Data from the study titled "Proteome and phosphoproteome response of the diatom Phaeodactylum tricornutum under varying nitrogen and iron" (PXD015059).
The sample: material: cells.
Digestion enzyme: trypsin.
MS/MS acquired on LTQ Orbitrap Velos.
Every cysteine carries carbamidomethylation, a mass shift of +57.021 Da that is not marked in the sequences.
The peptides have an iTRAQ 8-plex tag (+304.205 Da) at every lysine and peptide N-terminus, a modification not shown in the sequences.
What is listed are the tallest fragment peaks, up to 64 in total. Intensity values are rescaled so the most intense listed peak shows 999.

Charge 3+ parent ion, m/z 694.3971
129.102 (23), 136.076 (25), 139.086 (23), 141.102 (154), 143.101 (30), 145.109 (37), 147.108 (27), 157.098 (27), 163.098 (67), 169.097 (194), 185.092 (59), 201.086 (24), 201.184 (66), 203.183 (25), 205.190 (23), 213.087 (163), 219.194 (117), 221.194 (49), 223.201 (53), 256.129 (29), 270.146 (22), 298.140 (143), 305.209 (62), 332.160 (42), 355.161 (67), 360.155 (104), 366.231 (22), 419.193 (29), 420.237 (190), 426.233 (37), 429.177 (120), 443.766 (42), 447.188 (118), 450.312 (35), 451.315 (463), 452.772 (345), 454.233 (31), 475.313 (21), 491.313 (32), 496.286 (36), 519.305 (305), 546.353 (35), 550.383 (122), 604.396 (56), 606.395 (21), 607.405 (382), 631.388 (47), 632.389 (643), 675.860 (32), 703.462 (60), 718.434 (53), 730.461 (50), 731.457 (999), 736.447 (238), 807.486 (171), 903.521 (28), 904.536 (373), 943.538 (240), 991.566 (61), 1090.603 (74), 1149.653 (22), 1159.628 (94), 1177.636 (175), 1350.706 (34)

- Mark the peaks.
  b4 731.457; b3 632.389; y1 451.315; y3 607.405; y6 904.536; y6^2+ 452.772; b2 519.305; b6 943.538; y4 736.447; int. PA 169.097; b1 420.237; b8 1177.636; y5 807.486; int. PD 213.087; int. PA-28 141.102; int. PAE 298.140; y2 550.383; int. PDFS 447.188; int. PDF 360.155; b8-18 1159.628; b7 1090.603; int. PAEG 355.161; cleaved tag 305.209; y7 991.566; a4 703.462; int. SP 185.092; a3 604.396; y4-18 718.434; y6-18^2+ 443.766; int. FSP 332.160; y7^2+ 496.286; y10 1350.706; a2 491.313; y10^2+ 675.860; int. SPA 256.129; int. GV 157.098; int. AE 201.086; int. GV-28 129.102

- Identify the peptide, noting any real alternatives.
  DVIVPDFSPAEGVK
Posterior probability: 0.99

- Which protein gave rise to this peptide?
  E1 ubiquitin-activating enzyme (hUba1, B7G3Z1), residues 781 to 794.

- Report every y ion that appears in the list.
  y1, y2, y3, y4, y5, y6, y7 and y10.

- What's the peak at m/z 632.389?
  m/z 632.389 corresponds to b3, i.e. the first 3 residues (DVI), charge 1+.